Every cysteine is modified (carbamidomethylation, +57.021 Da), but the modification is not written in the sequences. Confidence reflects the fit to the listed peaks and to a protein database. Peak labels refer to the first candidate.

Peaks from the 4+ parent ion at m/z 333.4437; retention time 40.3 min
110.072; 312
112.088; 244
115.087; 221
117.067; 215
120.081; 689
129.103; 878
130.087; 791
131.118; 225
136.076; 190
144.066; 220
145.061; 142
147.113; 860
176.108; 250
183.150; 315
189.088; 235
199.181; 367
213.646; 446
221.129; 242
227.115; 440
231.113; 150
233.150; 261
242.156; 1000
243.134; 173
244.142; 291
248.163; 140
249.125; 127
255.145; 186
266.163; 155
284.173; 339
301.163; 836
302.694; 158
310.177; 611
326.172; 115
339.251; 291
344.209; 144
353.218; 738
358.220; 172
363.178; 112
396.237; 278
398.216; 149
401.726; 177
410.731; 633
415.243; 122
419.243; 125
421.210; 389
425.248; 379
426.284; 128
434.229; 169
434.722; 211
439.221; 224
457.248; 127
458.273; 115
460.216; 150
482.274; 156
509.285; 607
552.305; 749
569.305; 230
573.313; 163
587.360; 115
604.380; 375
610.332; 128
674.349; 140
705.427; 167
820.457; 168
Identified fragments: 147.113 y1 +K; 248.163 y2 +T; 604.380 y5 +SRL; 302.694 y5++; 705.427 y6 +T; 353.218 y6++; 820.457 y7 +D; 410.731 y7++; 396.237 y10+++ +RPI; 425.248 y11+++ +S; 145.061 b2 +GS; 301.163 b3 +R; 398.216 b4 +P; 129.103 y1-H2O; 130.087 y1-NH3; 344.209 y6-H2O++; 401.726 y7-H2O++; 458.273 y8-H2O++; 117.067 a2; 326.172 internal PID; 460.216 internal DTSR; 482.274 internal RPID; 112.088 imm. R-NH3
Interpretation: GSRPIDTSRLTK (confident, 99%)
Modifications: none | Chemical formula: C55H99N19O19 | Monoisotopic mass: 1329.7365 Da | Matched intensity: 41% | Bond coverage: 9 of 11 | Protein: Eukaryotic translation initiation factor 4 gamma 1 (EIF4G1, Q04637)

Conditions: Organism(s): Homo sapiens. The sample: method: Q Exactive, LC-MS/MS. Cleavage enzyme: trypsin. Ions fragmented via HCD.